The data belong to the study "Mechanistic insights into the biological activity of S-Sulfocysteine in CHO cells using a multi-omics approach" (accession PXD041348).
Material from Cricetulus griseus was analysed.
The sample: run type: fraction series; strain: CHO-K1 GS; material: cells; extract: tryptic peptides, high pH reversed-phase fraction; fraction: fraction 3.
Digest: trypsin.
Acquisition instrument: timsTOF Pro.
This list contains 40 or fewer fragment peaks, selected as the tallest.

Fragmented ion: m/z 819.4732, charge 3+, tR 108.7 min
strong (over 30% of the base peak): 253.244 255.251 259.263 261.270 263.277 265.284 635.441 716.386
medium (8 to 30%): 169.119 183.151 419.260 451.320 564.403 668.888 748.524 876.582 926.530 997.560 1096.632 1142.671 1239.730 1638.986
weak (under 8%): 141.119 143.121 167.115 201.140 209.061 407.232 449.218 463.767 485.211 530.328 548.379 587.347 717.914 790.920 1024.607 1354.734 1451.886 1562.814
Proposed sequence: (tmtpro)-NPAEPIAVQNNQQLALK(tmtpro), 0.99
Modified residues: a TMTpro tag on the N-terminus and a TMTpro tag on K17 | Formula: C96[13C]14H184N26[15N]4O32 | Error: -2.7 ppm | Intensity explained: 27% | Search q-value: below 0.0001
Peak assignments: y1 451.320 | y2 564.403 | y3 635.441 | y4 748.524 | y5 876.582 | b1 419.260 | b3 587.347 | b4 716.386 | b6 926.530 | b7 997.560 | b8 1096.632 | b12-H2O 1562.814 | internal QNNQ 485.211
Apparently also in the isolation window: (tmtpro)-PAGPVQAVPPPPPVATEPK(tmtpro)/3 at m/z 819.82, with b3 530.328 | b8 1024.607 | y8 1142.671 | y9 1239.730